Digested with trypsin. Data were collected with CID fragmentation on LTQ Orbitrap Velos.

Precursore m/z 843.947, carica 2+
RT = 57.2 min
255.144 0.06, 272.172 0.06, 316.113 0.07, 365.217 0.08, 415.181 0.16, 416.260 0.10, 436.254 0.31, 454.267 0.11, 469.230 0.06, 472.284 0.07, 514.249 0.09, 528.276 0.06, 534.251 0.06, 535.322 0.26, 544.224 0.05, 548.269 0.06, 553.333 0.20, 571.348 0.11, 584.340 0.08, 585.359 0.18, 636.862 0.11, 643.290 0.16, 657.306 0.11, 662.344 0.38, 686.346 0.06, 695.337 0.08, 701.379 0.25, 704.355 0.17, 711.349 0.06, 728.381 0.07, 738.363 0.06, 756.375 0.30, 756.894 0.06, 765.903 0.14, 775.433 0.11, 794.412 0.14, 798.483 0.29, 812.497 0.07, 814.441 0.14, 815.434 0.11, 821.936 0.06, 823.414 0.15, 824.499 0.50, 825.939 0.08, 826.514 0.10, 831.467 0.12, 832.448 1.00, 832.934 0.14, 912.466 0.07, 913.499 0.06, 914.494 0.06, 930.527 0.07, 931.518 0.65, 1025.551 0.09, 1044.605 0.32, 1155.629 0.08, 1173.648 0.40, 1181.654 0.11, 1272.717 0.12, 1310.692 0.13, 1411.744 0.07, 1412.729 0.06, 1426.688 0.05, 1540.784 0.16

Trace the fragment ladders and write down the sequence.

The neutral mass of the precursor (m/z 843.947, 2+) is 1685.879 Da.

Beginning at water plus a proton (19.018), read the y ions from the C-terminus:
y ion 662.344: +643.326 = residues left unassigned
y ion 775.433: +113.089 = L/I
y ion 832.448: +57.015 = G
y ion 931.518: +99.070 = V
y ion 1044.605: +113.087 = L/I
y ion 1173.648: +129.043 = E
y ion 1272.717: +99.069 = V
Between the last y ion and the whole peptide (MH+): 414.17 = residues left unassigned

Here is the b series, read from the N-terminus and starting from a proton (1.007):
b ion 415.181: +414.174 = residues left unassigned
b ion 514.249: +99.068 = V
b ion 643.290: +129.041 = E
b ion 756.375: +113.085 = L/I
b ion 912.466: +156.091 = a gap (could be R, or G + V, in either order)
b ion 1025.551: +113.085 = L/I
b ion 1181.654: +156.103 = R
b ion 1310.692: +129.038 = E
b ion 1411.744: +101.052 = T
b ion 1540.784: +129.040 = perhaps E
MH+ minus water minus the last b ion: 128.09 = K

From these steps alone: (414.174 Da)VELVGLRET(129.040 Da)K. Mass does not tell L from I, so L stands for either.

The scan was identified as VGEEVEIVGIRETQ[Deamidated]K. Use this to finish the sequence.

VGEE accounts for the 414.174 gap (calc. 414.175).
Q[Deamidated] accounts for the 129.040 gap (calc. 129.043).
Peptide mass: 1685.884 Da (calculated).

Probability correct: 0.98
Peak assignments: 662.344 = y(5); 775.433 = y(6) +I; 832.448 = y(7) +G; 931.518 = y(8) +V; 1044.605 = y(9) +I; 1173.648 = y(10) +E; 1272.717 = y(11) +V; 636.862 = y(11)^2; 701.379 = y(12)^2 +E; 765.903 = y(13)^2 +E; 794.412 = y(14)^2 +G; 415.181 = b(4); 514.249 = b(5) +V; 643.290 = b(6) +E; 756.375 = b(7) +I; 912.466 = b(9) +VG; 1025.551 = b(10) +I; 1181.654 = b(11) +R; 1310.692 = b(12) +E; 1411.744 = b(13) +T; 1540.784 = b(14) +Q[Deamidated]; 814.441 = y(7)-18; 815.434 = y(7)-17; 913.499 = y(8)-18; 914.494 = y(8)-17; 1155.629 = y(10)-18; 756.894 = y(13)-18^2; 738.363 = b(7)-18; 728.381 = a(7); 316.113 = internal GEE